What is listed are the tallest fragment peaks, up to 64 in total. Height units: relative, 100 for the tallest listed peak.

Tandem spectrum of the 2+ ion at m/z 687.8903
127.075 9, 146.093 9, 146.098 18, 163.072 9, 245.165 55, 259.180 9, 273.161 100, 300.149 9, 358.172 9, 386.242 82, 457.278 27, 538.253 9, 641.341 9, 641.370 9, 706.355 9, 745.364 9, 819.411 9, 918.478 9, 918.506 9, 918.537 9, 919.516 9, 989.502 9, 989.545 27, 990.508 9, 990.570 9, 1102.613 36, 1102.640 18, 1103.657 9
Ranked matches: {"(+26.02)-VFLAVIEDLMAK": "very low, 35%", "anything else": "medium, 65%"}
Neutral mass: 1373.766 Da
Assigned peaks:
127.075 9 ?, 146.093 9 ?, 146.098 18 ?, 163.072 9 ?, 245.165 55 a2, 259.180 9 ?, 273.161 100 b2, 300.149 9 ?, 358.172 9 ?, 386.242 82 b3, 457.278 27 b4, 538.253 9 ?, 641.341 9 ?, 641.370 9 ?, 706.355 9 y6, 745.364 9 ?, 819.411 9 y7, 918.478 9 ?, 918.506 9 y8, 918.537 9 ?, 919.516 9 y8 13C, 989.502 9 ?, 989.545 27 y9, 990.508 9 ?, 990.570 9 ?, 1102.613 36 y10, 1102.640 18 ?, 1103.657 9 ?

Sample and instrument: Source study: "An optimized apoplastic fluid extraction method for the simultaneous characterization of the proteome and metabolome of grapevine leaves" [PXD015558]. Sample source (organism): Vitis vinifera. Experimental condition: material: leaf apoplastic fluid; extract: apoplastic proteins, methanol/ammonium acetate precipitated, in-gel trypsin digest. Cleaved with trypsin. For these measurements the instrument was TripleTOF 6600.